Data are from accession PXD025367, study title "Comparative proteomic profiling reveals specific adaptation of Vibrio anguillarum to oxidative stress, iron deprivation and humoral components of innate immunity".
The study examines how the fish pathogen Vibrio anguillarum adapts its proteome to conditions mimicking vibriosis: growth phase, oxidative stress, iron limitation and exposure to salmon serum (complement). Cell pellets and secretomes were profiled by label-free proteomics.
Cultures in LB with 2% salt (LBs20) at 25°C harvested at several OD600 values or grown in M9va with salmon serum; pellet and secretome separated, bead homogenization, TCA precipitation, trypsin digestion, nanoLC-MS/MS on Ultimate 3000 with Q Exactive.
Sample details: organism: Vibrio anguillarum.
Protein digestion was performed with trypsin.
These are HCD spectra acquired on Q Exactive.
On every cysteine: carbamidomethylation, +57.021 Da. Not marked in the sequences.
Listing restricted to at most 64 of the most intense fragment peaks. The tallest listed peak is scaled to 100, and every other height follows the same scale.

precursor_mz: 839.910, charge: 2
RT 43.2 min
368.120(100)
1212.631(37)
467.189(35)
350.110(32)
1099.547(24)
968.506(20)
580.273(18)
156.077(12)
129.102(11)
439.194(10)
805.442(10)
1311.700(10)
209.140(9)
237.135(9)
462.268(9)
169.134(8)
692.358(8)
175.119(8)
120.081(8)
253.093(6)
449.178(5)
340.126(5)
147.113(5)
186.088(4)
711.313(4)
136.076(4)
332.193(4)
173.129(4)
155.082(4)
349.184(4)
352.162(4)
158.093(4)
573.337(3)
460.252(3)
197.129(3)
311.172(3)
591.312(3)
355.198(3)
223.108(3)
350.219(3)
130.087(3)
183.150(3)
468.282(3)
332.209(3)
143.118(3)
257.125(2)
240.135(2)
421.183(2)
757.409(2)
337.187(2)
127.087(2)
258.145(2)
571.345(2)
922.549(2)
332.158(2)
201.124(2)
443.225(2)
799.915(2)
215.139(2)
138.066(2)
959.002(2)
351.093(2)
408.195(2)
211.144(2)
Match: DDHVLMYLTELSSR - near certain
Mods: none
Calculated monoisotopic mass: 1677.8032 Da
Intensity explained: 77%
Bonds covered: 10 of 13
Order taken from the database: D1-H3
Assigned peaks: 136.076 = immonium Y | 158.093 = y1-NH3 | 173.129 = internal LS-CO | 175.119 = y1 | 197.129 = internal LT-H2O | 201.124 = internal LS | 209.140 = internal HV-CO | 215.139 = internal LT | 237.135 = internal HV | 253.093 = internal DH | 332.158 = y3-NH3 | 340.126 = a3 | 349.184 = y3 | 350.110 = b3-H2O | 350.219 = internal HVL | 352.162 = internal DHV | 368.120 = b3 | 408.195 = internal LMY | 439.194 = a4 | 449.178 = b4-H2O | 462.268 = y4 | 467.189 = b4 | 580.273 = b5 | 591.312 = y5 | 692.358 = y6 | 711.313 = b6 | 805.442 = y7 | 968.506 = y8 | 1099.547 = y9 | 1212.631 = y10 | 1311.700 = y11